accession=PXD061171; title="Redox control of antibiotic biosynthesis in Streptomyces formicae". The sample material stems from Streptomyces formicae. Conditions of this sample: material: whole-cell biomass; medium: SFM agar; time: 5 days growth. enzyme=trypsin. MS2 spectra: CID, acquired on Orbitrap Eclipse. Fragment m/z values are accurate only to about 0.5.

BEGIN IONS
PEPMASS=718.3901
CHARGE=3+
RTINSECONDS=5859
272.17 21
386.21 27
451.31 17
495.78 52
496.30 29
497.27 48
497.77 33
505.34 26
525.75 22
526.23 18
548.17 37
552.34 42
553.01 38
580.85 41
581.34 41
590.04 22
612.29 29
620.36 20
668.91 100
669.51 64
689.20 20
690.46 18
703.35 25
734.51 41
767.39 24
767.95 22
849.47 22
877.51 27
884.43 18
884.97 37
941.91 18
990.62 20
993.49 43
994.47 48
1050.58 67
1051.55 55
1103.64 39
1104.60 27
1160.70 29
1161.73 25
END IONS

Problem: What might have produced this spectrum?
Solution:
- (+304.21)-TVSLGDLLGPEFYANPR: 0.99

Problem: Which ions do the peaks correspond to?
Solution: 272.17 (y2), 386.21 (y3), 620.36 (y5), 767.39 (y6), 993.49 (y8), 497.27 (y8++), 1050.58 (y9), 525.75 (y9++), 505.34 (b2), 877.51 (b6), 990.62 (b7), 1103.64 (b8), 552.34 (b8++), 1160.70 (b9), 580.85 (b9++), 884.97 (b14++), 941.91 (b15++), 734.51 (a5), 1051.55 (y9 isotope), 1104.60 (b8 isotope), 1161.73 (b9 isotope)

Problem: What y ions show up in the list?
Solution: y2, y3, y5, y6, y8 and y9.

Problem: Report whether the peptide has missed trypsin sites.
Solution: No missed sites.